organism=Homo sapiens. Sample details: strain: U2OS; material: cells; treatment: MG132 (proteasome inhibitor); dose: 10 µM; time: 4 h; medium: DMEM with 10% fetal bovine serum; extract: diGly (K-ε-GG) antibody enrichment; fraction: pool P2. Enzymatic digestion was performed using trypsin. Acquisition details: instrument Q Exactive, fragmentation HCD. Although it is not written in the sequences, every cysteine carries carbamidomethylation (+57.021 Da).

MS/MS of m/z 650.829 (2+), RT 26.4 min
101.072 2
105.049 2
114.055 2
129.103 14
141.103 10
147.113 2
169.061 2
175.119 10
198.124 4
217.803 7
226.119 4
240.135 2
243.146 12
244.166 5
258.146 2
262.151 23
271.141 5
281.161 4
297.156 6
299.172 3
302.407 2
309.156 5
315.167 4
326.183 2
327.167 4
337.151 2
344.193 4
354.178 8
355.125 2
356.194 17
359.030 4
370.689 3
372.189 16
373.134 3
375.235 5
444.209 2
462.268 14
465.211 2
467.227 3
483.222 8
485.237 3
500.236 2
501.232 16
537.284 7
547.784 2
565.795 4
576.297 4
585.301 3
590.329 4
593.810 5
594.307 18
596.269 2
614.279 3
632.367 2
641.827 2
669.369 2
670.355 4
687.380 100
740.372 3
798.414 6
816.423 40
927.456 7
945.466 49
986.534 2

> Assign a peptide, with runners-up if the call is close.
1. (+42.01)-AK(+114.04)EEPQSISR, almost certain, 99%

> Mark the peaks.
175.12 [y1], 262.15 [y2], 375.24 [y3], 462.27 [y4], 590.33 [y5], 687.38 [y6], 344.19 [y6 2+], 816.42 [y7], 945.47 [y8], 594.31 [y9 2+], 114.06 [b1], 356.19 [b2], 485.24 [b3], 614.28 [b4], 669.37 [y6-H2O], 670.36 [y6-NH3], 798.41 [y7-H2O], 927.46 [y8-H2O], 585.30 [y9-H2O 2+], 467.23 [b3-H2O], 596.27 [b4-H2O], 641.83 [prec-H2O 2+], 198.12 [internal-PQ-CO], 226.12 [internal-PQ], 354.18 [internal-K(+114.04)E-H2O], 372.19 [internal-K(+114.04)E], 483.22 [internal-K(+114.04)EE-H2O], 501.23 [internal-K(+114.04)EE], 101.07 [Imm-Q]

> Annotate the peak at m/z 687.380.
m/z 687.380 is y6: the last 6 residues (PQSISR), charge 1+.

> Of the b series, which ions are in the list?
b1, b2, b3 and b4.

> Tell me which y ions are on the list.
y1, y2, y3, y4, y5, y6, y7, y8 and y9.